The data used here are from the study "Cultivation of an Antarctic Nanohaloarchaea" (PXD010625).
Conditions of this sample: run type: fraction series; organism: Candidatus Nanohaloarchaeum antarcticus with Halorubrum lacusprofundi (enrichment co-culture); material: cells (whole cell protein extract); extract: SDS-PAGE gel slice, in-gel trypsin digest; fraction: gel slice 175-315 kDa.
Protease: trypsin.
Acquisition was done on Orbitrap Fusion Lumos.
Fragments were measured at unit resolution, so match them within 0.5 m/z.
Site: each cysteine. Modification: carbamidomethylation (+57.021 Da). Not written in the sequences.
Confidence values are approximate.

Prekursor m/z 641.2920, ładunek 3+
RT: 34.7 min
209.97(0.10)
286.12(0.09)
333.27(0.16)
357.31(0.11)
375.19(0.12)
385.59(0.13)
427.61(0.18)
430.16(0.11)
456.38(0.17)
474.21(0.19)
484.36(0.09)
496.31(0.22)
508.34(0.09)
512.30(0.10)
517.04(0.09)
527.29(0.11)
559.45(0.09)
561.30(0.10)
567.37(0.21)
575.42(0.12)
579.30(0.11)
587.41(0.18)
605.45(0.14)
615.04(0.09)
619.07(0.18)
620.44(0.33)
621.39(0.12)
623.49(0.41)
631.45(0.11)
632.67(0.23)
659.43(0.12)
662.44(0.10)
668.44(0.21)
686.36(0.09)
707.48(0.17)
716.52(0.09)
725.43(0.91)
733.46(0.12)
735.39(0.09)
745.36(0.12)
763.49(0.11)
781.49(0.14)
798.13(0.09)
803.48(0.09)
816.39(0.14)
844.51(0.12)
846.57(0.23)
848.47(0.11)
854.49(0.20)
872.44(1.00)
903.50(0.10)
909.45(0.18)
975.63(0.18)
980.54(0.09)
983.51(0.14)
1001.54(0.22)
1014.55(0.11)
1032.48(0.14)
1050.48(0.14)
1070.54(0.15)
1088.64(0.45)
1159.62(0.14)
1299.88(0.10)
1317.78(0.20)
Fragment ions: no ion series assigned
Sequence: no reliable match
Measured neutral mass: 1920.854 Da